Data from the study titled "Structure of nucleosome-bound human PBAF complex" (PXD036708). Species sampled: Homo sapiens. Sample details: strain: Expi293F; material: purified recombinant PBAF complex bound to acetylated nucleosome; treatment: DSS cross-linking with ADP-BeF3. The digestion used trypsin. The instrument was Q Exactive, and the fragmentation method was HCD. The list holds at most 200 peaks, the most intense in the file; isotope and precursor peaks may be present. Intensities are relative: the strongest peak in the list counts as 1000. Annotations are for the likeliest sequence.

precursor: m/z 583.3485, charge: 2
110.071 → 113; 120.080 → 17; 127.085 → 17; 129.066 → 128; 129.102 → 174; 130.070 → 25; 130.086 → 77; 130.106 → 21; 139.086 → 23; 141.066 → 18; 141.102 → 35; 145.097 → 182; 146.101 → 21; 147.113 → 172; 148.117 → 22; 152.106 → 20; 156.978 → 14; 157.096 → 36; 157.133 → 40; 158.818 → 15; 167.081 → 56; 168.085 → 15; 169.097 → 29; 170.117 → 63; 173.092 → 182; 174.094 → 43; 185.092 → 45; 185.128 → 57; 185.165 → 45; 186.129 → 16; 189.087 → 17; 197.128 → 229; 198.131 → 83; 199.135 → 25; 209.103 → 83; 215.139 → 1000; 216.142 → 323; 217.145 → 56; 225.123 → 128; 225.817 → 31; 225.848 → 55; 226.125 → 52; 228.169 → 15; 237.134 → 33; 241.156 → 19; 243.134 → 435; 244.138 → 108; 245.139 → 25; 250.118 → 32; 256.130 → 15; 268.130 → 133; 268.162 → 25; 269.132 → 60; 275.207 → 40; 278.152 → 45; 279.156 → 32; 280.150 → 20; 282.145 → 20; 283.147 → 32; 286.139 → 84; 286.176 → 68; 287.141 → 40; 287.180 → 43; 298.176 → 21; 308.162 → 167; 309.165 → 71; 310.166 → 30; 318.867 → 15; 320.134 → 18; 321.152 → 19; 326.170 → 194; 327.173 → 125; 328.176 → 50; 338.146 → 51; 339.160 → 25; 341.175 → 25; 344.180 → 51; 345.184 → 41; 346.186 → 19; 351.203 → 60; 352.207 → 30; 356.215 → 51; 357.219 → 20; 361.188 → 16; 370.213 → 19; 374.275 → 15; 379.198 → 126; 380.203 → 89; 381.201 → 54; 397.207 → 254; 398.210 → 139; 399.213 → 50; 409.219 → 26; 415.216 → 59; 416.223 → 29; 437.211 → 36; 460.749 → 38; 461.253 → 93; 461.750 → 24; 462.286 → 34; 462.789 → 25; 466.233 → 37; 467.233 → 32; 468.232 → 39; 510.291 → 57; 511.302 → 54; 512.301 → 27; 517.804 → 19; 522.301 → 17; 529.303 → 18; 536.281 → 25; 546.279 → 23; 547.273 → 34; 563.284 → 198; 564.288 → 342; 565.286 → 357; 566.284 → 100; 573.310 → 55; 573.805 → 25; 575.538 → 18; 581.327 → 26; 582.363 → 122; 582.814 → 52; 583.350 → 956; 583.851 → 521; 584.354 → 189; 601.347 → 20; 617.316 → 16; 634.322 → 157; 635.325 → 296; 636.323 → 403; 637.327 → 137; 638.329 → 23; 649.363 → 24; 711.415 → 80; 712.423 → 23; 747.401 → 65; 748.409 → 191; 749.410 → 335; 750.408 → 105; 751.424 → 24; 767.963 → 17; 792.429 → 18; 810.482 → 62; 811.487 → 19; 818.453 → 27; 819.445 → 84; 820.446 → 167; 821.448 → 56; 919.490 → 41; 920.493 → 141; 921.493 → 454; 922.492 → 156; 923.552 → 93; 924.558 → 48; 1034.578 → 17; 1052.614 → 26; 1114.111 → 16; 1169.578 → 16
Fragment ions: 147.113 = y1, 275.207 = y2, 374.275 = y3, 711.415 = y6, 810.482 = y7, 923.552 = y8, 462.286 = y8++, 1052.614 = y9, 243.134 = b2, 356.215 = b3, 792.429 = b7, 510.291 = b9++, 129.102 = y1-H2O, 130.086 = y1-NH3, 517.804 = y9-H2O++, 225.123 = b2-H2O, 215.139 = a2, 583.350 = precursor++, 320.134 = int. EAH-H2O, 338.146 = int. EAH, 437.211 = int. VEAH, 110.071 = immonium H, 130.106 = y1-H2O isotope, 148.117 = y1 isotope, 216.142 = a2 isotope, 217.145 = a2 2nd isotope, 244.138 = b2 isotope, 245.139 = b2 2nd isotope, 357.219 = b3 isotope, 462.789 = y8++ isotope, 583.851 = precursor++ isotope, 584.354 = precursor++ 2nd isotope, 712.423 = y6 isotope, 811.487 = y7 isotope, 924.558 = y8 isotope
Sequence: LELVEAHVKK (99%)
Modifications: none; Formula: C53H92N14O15; Calculated monoisotopic mass: 1164.6867 Da; Protein match: SWI/SNF complex subunit SMARCC1 (SMARCC1, Q92922); Protein positions: 731-740; Neutral mass: 1164.682 Da